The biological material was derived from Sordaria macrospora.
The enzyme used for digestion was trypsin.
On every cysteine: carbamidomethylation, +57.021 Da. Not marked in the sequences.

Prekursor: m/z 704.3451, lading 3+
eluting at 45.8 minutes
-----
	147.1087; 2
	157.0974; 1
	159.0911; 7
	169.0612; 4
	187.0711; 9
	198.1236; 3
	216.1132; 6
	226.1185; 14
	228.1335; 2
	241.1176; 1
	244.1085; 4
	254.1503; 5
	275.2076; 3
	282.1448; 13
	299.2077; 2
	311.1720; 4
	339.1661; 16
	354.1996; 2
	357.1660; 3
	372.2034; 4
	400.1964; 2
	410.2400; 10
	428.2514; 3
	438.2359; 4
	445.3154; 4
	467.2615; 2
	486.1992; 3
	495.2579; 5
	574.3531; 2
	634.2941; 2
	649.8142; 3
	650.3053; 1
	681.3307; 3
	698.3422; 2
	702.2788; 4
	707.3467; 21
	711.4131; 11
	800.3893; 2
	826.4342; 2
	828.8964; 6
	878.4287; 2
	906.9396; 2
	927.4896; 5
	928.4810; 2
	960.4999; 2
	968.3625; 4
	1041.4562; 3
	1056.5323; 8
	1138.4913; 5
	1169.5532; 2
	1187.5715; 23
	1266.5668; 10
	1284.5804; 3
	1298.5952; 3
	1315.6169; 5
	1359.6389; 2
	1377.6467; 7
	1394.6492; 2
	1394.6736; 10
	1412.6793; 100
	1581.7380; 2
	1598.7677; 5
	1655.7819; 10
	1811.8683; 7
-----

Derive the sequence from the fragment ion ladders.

In neutral form, the 3+ precursor at m/z 704.3451 has a mass of 2110.013 Da.

The y series is read from the C-terminus and starts from water plus a proton (19.018):
y2 275.2076: +256.1898 = possibly K + K
y4 445.3154: +170.1078 = maybe A + V, or G + L/I; order not shown
y5 574.3531: +129.0377 = E
y6 711.4131: +137.0600 = H
y7 826.4342: +115.0211 = D
y8 927.4896: +101.0554 = T
y9 1056.5323: +129.0427 = E
y10 1187.5715: +131.0392 = M
y11 1315.6169: +128.0454 = Q
y12 1412.6793: +97.0624 = P
y13 1598.7677: +186.0884 = W
y14 1655.7819: +57.0142 = G
y 1811.8683: +156.0864 = maybe R, or G + V; order not shown
Spacing between the final y ion and MH+: 299.15 = maybe L/I + W; order not shown

Putting the steps together: [299.15 Da][156.0864 Da]GWPQMETDHE[170.1078 Da][256.1898 Da]. This is not a full sequence.

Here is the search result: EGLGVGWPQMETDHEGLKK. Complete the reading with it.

299.15: EGL, 299.148 by calculation
156.0864: GV, 156.090 by calculation
170.1078: GL, 170.106 by calculation
256.1898: KK, 256.190 by calculation
Total: 2110.015 Da calculated, 2110.013 Da from the precursor.

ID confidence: near certain
Fragment annotation: internal GV 157.10, imm(W) 159.09, b2-H2O 169.06, b2 187.07, internal PQ-CO 198.12, internal GW-CO 216.11, internal PQ 226.12, internal GLG 228.13, internal GW 244.11, y2 275.21, b3-H2O 282.14, internal GLK 299.21, b4-H2O 339.17, internal GVGW 400.20, internal EGLK 428.25, b5-H2O 438.24, y4 445.32, internal PQME 486.20, b6-H2O 495.26, y5 574.35, b7-H2O 681.33, precursor-H2O 3+ 698.34, internal PQMETD 702.28, y6 711.41, y7 826.43, y8 927.49, y9 1056.53, y10-H2O 1169.55, y10 1187.57, y11-NH3 1298.60, y11 1315.62, y12-H2O 1394.67, y12 1412.68, y13-NH3 1581.74, y13 1598.77, y14 1655.78, y16 1811.87